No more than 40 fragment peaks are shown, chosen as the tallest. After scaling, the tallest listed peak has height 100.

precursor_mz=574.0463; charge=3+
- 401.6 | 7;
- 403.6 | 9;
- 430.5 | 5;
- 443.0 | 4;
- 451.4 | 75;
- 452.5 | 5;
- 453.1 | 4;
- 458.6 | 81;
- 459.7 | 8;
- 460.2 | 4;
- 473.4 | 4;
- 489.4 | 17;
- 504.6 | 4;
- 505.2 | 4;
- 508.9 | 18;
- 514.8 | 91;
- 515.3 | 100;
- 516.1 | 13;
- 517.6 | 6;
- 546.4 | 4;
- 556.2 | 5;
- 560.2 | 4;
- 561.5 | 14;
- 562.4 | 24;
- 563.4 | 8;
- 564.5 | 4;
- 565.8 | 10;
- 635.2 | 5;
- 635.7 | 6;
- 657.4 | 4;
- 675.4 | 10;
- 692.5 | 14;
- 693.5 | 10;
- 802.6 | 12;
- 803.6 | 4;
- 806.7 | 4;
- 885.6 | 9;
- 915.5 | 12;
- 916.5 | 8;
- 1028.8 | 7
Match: (tmtpro)-LEALAILLQK(tmtpro)
Posterior probability: 90%
Competing matches: none close
Chemical formula: C68[13C]14H144N14[15N]4O20
Error: +0.9 ppm
Backbone bonds with an ion: 4 of 9
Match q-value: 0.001
Order not fixed by the main ion series: L1-A5, L8-Q9
Fragment ions: 403.6 y4(2+), 451.4 y1, 452.5 y1 13C, 458.6 b6(2+), 514.8 b7(2+), 561.5 y2-H2O, 562.4 y2-NH3 or b8-H2O(2+), 635.7 b9(2+), 692.5 y3, 802.6 b5, 803.6 b5 13C, 915.5 b6, 916.5 b6 13C, 1028.8 b7

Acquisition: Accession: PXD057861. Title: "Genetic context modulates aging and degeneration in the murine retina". The sample was prepared from Mus musculus. Sample details: material: retina; mixed conditions: nine mouse strains at 4, 12 and 18 months, both sexes, plus pooled carrier channel. Proteolysis: trypsin. The fragmentation method was CID, and the measurements were made on Orbitrap Eclipse. Fragment masses are of low resolution, good to about 0.5 m/z.